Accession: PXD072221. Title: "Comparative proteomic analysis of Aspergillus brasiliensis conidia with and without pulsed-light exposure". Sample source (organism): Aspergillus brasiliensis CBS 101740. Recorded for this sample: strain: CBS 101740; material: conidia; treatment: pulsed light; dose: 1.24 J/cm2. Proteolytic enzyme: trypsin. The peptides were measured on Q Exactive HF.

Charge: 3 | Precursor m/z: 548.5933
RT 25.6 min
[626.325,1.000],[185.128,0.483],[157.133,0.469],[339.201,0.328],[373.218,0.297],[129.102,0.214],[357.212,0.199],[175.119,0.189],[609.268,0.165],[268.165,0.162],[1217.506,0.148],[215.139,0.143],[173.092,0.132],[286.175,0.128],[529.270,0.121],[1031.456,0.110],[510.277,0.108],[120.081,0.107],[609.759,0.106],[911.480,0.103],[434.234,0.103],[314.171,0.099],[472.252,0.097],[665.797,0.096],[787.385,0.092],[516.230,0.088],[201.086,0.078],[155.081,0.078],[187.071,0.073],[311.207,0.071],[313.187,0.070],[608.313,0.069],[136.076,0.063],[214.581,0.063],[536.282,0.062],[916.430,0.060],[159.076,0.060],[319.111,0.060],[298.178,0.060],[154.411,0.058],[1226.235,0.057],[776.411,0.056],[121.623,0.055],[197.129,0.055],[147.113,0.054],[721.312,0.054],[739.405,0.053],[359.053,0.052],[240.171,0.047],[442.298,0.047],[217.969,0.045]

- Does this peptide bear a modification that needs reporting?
  Nope.

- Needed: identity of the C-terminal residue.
  Arginine (R)

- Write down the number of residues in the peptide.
  The peptide has 14 residues.

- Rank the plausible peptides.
    IAELGEDEYNHPTR | 0.99

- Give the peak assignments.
  imm(Y) = 136.076, a2 = 157.133, y1 = 175.119, b2 = 185.128, a3 = 286.175, b3 = 314.171, y3 = 373.218, y4 = 510.277, y8++ = 516.230, y10++ = 609.268, y11++ = 665.797, y12-H2O++ = 721.312, y6 = 787.385, y7 = 916.430, y8 = 1031.456, y10 = 1217.506
Likely interfering peptide: LATAIPGPNNK (2+), giving y1 = 147.113, b4 = 357.212, y4 = 472.252, y5 = 529.270, y6 = 626.325, y7 = 739.405